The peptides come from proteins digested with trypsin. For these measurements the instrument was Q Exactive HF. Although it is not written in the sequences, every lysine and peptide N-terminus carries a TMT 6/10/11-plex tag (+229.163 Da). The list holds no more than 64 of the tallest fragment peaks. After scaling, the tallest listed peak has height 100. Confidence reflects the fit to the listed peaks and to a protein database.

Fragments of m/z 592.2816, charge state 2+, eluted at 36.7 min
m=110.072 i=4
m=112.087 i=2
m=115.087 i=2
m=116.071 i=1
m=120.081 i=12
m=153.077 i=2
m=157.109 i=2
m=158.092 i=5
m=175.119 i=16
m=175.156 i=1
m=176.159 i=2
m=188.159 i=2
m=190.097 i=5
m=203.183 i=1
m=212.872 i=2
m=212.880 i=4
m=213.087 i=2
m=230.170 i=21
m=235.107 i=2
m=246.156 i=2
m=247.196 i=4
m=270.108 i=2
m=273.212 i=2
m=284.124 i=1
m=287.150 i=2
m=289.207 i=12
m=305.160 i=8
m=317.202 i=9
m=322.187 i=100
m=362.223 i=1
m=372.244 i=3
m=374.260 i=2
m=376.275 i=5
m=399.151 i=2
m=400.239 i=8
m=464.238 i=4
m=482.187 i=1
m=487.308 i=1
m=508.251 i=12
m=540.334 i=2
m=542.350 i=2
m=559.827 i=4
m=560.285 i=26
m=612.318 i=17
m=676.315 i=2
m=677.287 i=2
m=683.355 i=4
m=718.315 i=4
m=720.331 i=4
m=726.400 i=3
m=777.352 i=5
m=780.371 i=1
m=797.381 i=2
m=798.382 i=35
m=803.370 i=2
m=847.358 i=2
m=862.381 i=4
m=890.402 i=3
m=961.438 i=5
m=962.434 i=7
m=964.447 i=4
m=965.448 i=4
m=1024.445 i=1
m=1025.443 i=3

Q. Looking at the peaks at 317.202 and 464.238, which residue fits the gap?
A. A gap of 147.036 fits methionine (M) with oxidation, residue mass 147.035.

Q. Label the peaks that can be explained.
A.
| m/z | ion |
|---|---|
| 175.119 | y1+ |
| 322.187 | y2+ |
| 508.251 | y4+ |
| 720.331 | y6+ |
| 317.202 | b1+ |
| 464.238 | b2+ |
| 676.315 | b4+ |
| 862.381 | b6+ |
| 157.109 | y1-H2O+ |
| 158.092 | y1-NH3+ |
| 305.160 | y2-NH3+ |
| 803.370 | y7-CH4SO+ |
| 400.239 | b2-CH4SO+ |
| 612.318 | b4-CH4SO+ |
| 683.355 | b5-CH4SO+ |
| 798.382 | b6-CH4SO+ |
| 289.207 | a1+ |
| 560.285 | parent-CH4SO++ |
| 213.087 | internal PD |
| 284.124 | internal PDA |
| 399.151 | internal PDAD |
| 112.087 | R-NH3 immonium |
| 120.081 | F immonium |
| 230.170 | cleaved tag |

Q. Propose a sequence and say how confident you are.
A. SM[Oxidation]PDADFR
Match confidence: very strong

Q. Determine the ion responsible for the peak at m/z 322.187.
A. m/z 322.187 is labelled y2+, which refers to the last 2 residues (FR), charge 1+.